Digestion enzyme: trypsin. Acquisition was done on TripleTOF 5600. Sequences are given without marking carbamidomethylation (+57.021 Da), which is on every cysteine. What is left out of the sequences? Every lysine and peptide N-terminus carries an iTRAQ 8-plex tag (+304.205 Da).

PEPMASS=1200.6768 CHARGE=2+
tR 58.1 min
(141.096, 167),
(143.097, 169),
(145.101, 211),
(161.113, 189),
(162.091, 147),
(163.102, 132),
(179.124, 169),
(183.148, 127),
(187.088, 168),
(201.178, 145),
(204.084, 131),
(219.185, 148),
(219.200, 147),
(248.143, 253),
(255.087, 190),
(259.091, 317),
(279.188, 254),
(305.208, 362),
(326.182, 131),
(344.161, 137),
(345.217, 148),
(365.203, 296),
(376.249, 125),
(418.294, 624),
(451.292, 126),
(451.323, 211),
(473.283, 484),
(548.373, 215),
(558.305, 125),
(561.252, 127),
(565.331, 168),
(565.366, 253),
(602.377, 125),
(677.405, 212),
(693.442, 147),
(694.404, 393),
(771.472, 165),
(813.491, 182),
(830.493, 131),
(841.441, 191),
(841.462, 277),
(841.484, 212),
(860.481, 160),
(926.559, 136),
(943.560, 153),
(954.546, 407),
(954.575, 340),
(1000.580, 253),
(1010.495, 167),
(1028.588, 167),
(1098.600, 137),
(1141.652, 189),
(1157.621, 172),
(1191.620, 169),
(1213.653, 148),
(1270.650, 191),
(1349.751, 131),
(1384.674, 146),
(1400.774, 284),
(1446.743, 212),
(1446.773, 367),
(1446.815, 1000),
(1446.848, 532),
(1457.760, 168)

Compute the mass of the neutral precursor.
2399.339 Da, found by subtracting 1.00728 from the m/z and multiplying the difference by 2.

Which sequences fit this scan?
LFEFLPHAIQEQLLLER
Probability: 0.99

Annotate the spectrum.
771.472 y6, 1028.588 y8, 1141.652 y9, 1349.751 y11, 1446.815 y12, 418.294 b1, 565.366 b2, 694.404 b3, 841.484 b4, 954.546 b5, 926.559 a5

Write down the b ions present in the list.
b1, b2, b3, b4 and b5.

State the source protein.
Pyrophosphate--fructose 6-phosphate 1-phosphotransferase subunit beta (PFP-BETA, A0A445EL27), residues 378 to 394.

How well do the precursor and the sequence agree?
Theory gives m/z 1200.6833; the error is then -5.4 ppm.